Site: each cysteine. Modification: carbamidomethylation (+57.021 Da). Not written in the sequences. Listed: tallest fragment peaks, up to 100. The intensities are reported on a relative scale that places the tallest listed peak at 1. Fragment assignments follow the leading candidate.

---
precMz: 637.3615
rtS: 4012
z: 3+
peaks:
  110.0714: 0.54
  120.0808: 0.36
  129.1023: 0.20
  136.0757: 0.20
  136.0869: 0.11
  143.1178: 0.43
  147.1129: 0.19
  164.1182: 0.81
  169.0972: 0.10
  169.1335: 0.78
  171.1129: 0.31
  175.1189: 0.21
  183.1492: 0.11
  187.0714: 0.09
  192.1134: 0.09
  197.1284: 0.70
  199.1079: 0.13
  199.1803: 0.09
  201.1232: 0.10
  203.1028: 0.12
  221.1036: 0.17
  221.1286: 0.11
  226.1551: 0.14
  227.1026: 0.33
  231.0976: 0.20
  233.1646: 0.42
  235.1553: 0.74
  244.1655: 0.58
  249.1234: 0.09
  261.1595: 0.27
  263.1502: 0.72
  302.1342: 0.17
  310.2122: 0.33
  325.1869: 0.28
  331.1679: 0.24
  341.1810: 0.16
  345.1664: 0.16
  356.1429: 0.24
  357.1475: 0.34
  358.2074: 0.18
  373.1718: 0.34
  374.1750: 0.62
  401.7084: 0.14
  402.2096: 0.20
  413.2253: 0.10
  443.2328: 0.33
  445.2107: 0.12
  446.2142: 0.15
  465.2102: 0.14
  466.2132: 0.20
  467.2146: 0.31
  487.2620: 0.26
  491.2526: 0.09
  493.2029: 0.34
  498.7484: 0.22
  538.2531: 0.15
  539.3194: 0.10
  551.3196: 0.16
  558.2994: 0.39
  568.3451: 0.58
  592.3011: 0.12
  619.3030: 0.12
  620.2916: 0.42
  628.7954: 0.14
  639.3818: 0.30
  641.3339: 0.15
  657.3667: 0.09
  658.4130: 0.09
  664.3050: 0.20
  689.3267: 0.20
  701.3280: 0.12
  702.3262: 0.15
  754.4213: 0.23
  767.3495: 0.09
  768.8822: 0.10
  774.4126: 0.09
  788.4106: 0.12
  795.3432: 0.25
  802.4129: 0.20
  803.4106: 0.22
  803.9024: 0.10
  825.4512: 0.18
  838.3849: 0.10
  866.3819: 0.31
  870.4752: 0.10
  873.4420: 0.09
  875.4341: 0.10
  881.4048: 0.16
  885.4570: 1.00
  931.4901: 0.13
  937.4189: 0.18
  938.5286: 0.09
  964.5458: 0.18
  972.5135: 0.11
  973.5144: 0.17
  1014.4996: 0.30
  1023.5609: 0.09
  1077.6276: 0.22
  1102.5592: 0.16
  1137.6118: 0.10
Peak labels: nothing assigned
Top candidate: no peptide assigned

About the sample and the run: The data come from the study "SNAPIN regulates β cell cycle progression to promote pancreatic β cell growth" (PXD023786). The sample under study is from Mus musculus. Proteins were proteolysed with trypsin. Instrument: Orbitrap Fusion Lumos; fragmentation: HCD.